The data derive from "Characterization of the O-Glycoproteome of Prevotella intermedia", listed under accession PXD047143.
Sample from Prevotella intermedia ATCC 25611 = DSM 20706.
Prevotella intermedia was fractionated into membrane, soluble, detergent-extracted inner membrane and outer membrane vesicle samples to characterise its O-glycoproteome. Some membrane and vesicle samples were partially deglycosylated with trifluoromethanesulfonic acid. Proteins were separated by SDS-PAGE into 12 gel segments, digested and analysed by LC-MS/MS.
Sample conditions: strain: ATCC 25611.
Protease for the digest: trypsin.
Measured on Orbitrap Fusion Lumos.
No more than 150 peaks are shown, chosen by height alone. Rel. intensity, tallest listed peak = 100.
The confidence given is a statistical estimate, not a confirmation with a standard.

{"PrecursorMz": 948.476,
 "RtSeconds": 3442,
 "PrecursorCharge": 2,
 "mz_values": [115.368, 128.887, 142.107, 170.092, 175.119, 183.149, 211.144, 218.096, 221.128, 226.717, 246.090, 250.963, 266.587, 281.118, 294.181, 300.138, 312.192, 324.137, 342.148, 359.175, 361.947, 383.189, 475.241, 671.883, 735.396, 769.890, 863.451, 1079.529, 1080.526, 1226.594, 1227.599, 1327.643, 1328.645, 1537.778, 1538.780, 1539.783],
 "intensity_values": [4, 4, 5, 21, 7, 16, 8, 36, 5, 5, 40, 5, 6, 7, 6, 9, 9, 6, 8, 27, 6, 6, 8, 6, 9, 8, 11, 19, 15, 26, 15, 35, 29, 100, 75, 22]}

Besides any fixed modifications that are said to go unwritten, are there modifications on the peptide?
The answer is no.

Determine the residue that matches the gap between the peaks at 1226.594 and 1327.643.
Observed difference: 101.049. Matching residue: threonine (T). Residue mass: 101.048.

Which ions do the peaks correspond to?
175.12  y1+ +R
475.24  y3+ +WN
735.40  y5+ +FL
863.45  y6+ +Q
1079.53  y8+ +SE
1226.59  y9+ +F
1327.64  y10+ +T
1537.78  y12+ +PL
246.09  b2+ +NM
359.18  b3+ +L
342.15  b3-NH3+
218.10  a2+
183.15  int(LP-CO)
211.14  int(LP)
294.18  int(PLT-H2O)
312.19  int(PLT)
1080.53  y8+ M+1
1227.60  y9+ M+1
1328.65  y10+ M+1
1538.78  y12+ M+1
1539.78  y12+ M+2

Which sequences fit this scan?
NMLPLTFSEQFLWNR
Match probability: 99%
Other possibilities: none in contention

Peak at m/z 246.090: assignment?
Ion b2+ is the peak at m/z 246.090: the first 2 residues (NM), charge 1+.

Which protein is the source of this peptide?
Cell surface protein SprA (sprA, A0A2D3L602), residues 1758 to 1772; it is shared, with other genes numbering 2.